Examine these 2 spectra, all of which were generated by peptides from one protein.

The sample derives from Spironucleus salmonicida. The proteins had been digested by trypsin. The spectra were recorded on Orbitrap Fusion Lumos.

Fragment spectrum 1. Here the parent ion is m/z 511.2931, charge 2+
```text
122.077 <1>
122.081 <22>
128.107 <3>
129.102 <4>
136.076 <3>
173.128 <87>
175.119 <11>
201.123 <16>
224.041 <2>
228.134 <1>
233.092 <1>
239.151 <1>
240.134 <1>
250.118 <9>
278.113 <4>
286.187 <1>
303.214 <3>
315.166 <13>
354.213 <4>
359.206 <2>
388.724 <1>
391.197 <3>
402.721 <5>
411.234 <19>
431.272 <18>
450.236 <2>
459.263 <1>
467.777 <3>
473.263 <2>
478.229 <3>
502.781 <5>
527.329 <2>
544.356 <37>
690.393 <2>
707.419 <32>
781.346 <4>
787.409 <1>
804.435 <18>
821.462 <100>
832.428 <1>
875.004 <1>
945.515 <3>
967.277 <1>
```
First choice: SINYIQKR
Probability correct: 0.99
Fragment assignments:
ion	m/z
y1	175.119
y2	303.214
y3	431.272
y4	544.356
y5	707.419
y5 2+	354.213
y6	821.462
y6 2+	411.234
y7 2+	467.777
b2	201.123
b3	315.166
b4	478.229
y2-NH3	286.187
y4-NH3	527.329
y5-NH3	690.393
y6-NH3	804.435
y6-NH3 2+	402.721
y7-NH3 2+	459.263
a2	173.128
a4	450.236
precursor-NH3 2+	502.781
int IN	228.134
int NY-CO	250.118
int NY	278.113
int INY	391.197
immonium Y	136.076

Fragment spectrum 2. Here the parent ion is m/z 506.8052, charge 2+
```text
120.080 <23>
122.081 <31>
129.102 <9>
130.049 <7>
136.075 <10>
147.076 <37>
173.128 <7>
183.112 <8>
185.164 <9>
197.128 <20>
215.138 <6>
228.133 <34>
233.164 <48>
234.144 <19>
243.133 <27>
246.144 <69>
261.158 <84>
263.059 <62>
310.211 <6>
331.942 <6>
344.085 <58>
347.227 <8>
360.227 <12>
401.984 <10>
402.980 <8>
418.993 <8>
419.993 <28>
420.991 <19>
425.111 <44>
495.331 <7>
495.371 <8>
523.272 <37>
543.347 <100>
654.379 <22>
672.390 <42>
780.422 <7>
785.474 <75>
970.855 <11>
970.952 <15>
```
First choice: AGVLEPVISK
Probability correct: 0.99
Fragment assignments:
ion	m/z
y2	234.144
y3	347.227
y5	543.347
y6	672.390
y7	785.474
b3	228.133
y1-H2O	129.102
y6-H2O	654.379
int PVI	310.211

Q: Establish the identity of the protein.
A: TCP-1 chaperonin subunit alpha (SS50377_12985, V6M1G6).

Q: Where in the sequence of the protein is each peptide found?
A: SINYIQKR (131-138), AGVLEPVISK (507-516).

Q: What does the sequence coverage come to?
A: That is 18 of 546 residues, so 3%.